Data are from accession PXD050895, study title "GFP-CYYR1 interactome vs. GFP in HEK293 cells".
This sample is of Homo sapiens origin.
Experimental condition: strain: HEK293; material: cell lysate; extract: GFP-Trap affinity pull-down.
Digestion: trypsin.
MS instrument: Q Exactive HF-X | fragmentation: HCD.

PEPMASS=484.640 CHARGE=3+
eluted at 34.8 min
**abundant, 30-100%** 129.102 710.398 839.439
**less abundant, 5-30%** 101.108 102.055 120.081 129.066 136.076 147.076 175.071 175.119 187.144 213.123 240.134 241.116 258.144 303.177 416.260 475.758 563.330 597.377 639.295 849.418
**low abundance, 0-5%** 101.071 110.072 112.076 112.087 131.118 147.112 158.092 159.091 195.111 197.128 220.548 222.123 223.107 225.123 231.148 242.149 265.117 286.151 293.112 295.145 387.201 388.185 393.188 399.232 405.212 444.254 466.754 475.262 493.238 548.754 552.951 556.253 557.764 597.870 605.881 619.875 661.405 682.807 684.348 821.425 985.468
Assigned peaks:
- y1, 147.112
- y10²⁺, 605.881
- b2, 242.149
- y1-H2O, 129.102
- y10-NH3²⁺, 597.377
- y11-NH3²⁺, 661.405
- b2-NH3, 225.123
- immonium Q, 101.071
- immonium K, 101.108
- immonium R-NH3, 112.087
Possible peptides:
* IQQLLNTLKRPK (60%)
Precursor neutral mass: 1450.898 Da
Another precursor seems to contribute: KEFFLQR [z=2] - y1 175.119, b2 258.144, y2 303.177, b3 405.212, y3 416.260, y4 563.330, y5 710.398, y6 839.439